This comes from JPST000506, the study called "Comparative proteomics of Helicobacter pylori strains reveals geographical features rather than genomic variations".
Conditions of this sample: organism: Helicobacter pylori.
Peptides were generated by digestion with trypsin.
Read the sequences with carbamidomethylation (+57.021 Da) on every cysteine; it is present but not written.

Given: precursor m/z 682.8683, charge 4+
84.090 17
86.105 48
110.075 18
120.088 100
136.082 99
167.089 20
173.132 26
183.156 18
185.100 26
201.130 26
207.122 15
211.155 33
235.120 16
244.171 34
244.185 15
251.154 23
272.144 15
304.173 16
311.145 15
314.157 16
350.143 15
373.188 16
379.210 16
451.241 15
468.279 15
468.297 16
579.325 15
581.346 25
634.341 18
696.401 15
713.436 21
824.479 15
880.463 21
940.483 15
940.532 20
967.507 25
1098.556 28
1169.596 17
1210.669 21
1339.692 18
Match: NKPLIFYFSISPSFFATTAQHLAK 60%
Fragment matches: 713.436 [b6]; 940.532 [y9]; 468.297 [y4]; 579.325 [y5-NH3]; 696.401 [b6-NH3]